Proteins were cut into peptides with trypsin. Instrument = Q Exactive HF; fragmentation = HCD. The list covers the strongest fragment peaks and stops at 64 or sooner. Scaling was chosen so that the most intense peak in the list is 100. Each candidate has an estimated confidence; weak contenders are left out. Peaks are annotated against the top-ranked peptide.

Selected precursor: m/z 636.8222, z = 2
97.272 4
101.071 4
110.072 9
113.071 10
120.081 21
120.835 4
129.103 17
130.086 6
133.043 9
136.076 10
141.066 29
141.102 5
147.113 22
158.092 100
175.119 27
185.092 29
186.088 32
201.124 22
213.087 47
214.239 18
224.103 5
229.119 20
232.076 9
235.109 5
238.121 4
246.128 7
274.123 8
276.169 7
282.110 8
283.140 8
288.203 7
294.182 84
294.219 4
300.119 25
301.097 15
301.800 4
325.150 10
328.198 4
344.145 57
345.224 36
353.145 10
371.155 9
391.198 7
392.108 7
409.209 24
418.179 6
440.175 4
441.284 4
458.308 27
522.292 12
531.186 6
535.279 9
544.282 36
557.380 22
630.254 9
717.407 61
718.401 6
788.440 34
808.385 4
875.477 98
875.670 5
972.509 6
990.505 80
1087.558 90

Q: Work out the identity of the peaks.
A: 175.119 = y1 +R; 288.203 = y2 +L; 345.224 = y3 +G; 458.308 = y4 +I; 557.380 = y5 +V; 717.407 = y6 +C[+57.0215]; 788.440 = y7 +A; 875.477 = y8 +S; 990.505 = y9 +D; 1087.558 = y10 +P; 544.282 = y10²⁺; 186.088 = b2 +NA; 283.140 = b3 +P; 328.198 = y3-NH3; 441.284 = y4-NH3; 535.279 = y10-H2O²⁺; 158.092 = a2; 185.092 = internal PD-CO; 213.087 = internal PD; 232.076 = internal AC[+57.0215]; 282.110 = internal PDS-H2O; 300.119 = internal PDS; 371.155 = internal APDS; 531.186 = internal PDSAC[+57.0215]; 630.254 = internal PDSAC[+57.0215]V; 133.043 = imm. C(cam)

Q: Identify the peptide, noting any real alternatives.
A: NAPDSAC[+57.0215]VIGLR
Posterior probability: 0.99

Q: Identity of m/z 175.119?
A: At m/z 175.119: y1, corresponding to the last residue (R), charge 1+.